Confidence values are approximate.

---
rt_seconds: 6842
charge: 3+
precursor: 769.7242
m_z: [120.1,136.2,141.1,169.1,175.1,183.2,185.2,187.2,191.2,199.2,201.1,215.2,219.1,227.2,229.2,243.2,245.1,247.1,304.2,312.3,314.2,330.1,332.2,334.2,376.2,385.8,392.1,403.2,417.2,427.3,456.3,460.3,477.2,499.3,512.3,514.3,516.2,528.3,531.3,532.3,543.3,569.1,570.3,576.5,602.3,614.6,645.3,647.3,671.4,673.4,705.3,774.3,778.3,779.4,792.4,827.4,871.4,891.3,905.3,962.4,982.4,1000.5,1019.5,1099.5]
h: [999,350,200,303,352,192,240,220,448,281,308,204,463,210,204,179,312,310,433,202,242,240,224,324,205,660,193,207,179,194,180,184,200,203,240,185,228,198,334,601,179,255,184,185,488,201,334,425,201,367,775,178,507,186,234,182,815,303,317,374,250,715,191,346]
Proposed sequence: AFDESIEIGVM[Oxidation]VETPAAATIAR - 0.99
Calculated mass: 2306.1464 Da
Precursor error: +1.9 ppm
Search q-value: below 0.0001
Residues the ladder does not order: A1-F2, E4-E7, V10-M11, T19-A21
Assigned peaks: 120.1 (immonium F), 871.4 (y9), 1000.5 (y10), 385.8 (y8++), 602.3 (y6), 219.1 (b2), 191.2 (a2), 962.4 (b9), 673.4 (y7), 175.1 (y1), 1099.5 (y11), 531.3 (y5), 645.3 (b6-H2O or b12-H2O++), 334.2 (b3), 905.3 (b8), 201.1 (b2-H2O), 792.4 (b7), 229.2 (y2-NH3), 514.3 (y5-NH3), 460.3 (y4), 774.3 (b7-H2O)

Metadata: The sample material stems from Salmonella phage SPN3US. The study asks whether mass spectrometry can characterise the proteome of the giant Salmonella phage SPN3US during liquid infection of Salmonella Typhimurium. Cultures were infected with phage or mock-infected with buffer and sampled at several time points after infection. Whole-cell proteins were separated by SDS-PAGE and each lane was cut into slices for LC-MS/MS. Conditions of this sample: material: cells; medium: M9CA medium with glucose. The peptides result from digestion with trypsin. Mass spectrometer: Orbitrap Fusion Lumos. Fragment m/z values are accurate only to about 0.5.